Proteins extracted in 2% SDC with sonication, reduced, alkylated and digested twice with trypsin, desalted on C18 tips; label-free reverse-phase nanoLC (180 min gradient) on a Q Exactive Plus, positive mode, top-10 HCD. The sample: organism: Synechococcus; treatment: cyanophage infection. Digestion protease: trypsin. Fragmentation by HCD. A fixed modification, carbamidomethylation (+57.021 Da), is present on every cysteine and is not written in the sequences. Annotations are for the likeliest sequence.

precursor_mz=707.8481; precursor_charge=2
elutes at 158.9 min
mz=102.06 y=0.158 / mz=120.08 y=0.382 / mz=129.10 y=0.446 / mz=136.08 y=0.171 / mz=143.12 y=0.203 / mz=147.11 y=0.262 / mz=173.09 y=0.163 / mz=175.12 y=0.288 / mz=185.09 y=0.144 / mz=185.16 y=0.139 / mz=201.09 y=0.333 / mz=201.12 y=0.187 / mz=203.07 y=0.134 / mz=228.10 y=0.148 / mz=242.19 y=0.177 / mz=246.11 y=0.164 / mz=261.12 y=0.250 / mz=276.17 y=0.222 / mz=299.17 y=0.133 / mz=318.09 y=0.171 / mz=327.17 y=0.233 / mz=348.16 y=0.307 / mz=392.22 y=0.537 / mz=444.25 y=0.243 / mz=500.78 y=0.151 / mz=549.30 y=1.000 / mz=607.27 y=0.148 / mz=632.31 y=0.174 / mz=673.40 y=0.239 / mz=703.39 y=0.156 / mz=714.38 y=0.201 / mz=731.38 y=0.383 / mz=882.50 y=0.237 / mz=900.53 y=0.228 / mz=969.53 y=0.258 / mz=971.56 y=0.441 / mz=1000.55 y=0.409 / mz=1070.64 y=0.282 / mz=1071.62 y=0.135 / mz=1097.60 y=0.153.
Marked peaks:
m/z 147.11: y(1)
m/z 1000.55: y(8)
m/z 500.78: y(8)^2
m/z 1097.60: y(9)
m/z 549.30: y(9)^2
m/z 203.07: b(2)
m/z 318.09: b(3)
m/z 129.10: y(1)-18
m/z 102.06: imm E
Proposed sequence: SDDPPTIEQWVK, 75%